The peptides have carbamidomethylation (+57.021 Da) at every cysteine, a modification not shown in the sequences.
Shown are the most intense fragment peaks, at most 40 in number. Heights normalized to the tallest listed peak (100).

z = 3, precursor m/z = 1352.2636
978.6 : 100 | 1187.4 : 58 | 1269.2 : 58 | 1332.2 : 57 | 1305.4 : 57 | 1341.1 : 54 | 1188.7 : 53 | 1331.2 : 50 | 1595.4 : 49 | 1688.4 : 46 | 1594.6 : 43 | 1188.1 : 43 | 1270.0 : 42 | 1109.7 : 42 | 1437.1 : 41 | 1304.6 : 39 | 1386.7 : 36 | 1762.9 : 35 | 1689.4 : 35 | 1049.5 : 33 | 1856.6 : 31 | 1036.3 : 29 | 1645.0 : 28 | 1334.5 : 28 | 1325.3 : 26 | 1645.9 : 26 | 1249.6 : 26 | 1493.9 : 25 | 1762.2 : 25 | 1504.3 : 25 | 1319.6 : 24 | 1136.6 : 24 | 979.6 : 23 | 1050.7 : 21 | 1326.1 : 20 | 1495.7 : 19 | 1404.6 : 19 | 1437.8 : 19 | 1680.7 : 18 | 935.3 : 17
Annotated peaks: y9 at 1049.5, y10 at 1136.6, y11 at 1249.6, y17^2+ at 978.6, y18^2+ at 1036.3, y19^2+ at 1109.7, y21^2+ at 1187.4, y22^2+ at 1269.2, y23^2+ at 1304.6, y25^2+ at 1437.1, y26^2+ at 1493.9, y29^2+ at 1594.6, y30^2+ at 1645.0, y31^2+ at 1688.4, y32^2+ at 1762.2, y16^2+ or y8-NH3 at 935.3
Possible sequences: {"LSGQM(+15.99)FSTGSGNTYAYGVM(+15.99)DSGYRQDLSPEEAYDLGR": "90%"}
Formula: C172H256N46O64S2
Theoretical neutral mass: 4053.7633 Da
Mass error: +1.4 ppm
Backbone bonds with an ion: 15 of 36
Protein's organism: Mus musculus
Measured neutral mass: 4053.769 Da
Residues whose order the peaks leave open: L1-M5, G9-G11, T13-Y14, G17-V18, S21-D26, P29-R37

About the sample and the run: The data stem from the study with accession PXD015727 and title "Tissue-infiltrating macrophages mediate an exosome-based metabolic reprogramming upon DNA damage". The sample was prepared from Mus musculus. Sample details: run type: fraction series; material: bone marrow-derived macrophage conditioned medium; medium: serum-free medium; time: 24 hours culture; extract: SDS-PAGE gel slices, in-gel trypsin digest. The protein sample was treated with trypsin for digestion. Analysis was carried out on LTQ Orbitrap. Expect fragment mass errors of up to 0.5 m/z.